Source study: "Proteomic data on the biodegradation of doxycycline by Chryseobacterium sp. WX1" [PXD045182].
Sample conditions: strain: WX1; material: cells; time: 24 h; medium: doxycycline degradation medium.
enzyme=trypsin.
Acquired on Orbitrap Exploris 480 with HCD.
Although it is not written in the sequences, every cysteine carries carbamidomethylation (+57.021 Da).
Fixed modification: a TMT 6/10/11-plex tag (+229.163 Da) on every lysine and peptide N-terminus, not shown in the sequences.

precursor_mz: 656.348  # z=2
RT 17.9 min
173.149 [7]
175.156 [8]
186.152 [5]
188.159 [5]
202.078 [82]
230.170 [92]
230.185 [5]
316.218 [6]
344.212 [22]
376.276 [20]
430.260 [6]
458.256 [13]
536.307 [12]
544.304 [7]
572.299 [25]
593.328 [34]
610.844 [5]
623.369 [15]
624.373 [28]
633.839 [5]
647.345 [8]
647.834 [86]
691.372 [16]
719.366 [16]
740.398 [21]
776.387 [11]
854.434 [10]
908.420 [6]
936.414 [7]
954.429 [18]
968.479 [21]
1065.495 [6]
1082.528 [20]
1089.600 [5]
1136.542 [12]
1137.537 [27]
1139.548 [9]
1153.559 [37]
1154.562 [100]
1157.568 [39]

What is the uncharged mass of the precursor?
It comes to 1310.681 Da, via (m/z − 1.00728) × 2.

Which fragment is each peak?
376.276 y1 | 536.307 y2 | 593.328 y3 | 740.398 y4 | 854.434 y5 | 968.479 y6 | 344.212 b1 | 458.256 b2 | 572.299 b3 | 719.366 b4 | 776.387 b5 | 936.414 b6 | 316.218 a1 | 430.260 a2 | 544.304 a3 | 691.372 a4 | 908.420 a6 | 647.345 prec-H2O²⁺ | 647.834 prec-NH3²⁺ | 230.170 cleaved tag

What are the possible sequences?
NNNFGCK
Assignment confidence: very high